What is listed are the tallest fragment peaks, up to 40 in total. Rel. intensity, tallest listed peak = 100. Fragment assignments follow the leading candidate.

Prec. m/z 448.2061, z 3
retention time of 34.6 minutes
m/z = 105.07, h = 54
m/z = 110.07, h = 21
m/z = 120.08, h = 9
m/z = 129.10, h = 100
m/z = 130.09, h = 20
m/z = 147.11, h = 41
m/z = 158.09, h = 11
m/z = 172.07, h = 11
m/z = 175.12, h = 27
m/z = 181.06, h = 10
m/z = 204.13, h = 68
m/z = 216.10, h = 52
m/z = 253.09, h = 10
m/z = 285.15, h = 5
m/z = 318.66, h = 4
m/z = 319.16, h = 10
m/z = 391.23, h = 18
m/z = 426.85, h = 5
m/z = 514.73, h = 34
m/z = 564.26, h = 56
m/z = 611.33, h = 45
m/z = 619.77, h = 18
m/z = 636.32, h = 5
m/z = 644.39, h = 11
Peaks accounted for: 147.11 is y1 +K | 204.13 is y2 +G | 319.16 is y3 +D | 514.73 is y8(2+) | 564.26 is y9(2+) +V | 216.10 is b2 +SQ | 129.10 is y1-18 | 130.09 is y1-17 | 619.77 is y10-17(2+)
Call: SQVTC[Carbamidomethyl]RYEDGK
Reliability: 0.99
Mass error: -1.4 ppm
Matched intensity: 62%
Bonds covered: 5 of 10
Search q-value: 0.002
Protein match: S-adenosylmethionine synthase (metK, A0A9X8EH92)
Residues: 168-178
Neutral mass: 1341.596 Da
Order taken from the database: S1-Q2, T4-E8

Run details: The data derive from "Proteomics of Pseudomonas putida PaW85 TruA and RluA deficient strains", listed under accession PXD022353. Sampled organism(s): Pseudomonas putida KT2440. Sample conditions: strain: PaW85 (KT2440 isogenic); material: whole cells; genotype: truA deletion; medium: M9 glucose + casamino acids; time: mid-log phase. The digestion used trypsin. Measured on LTQ Orbitrap XL.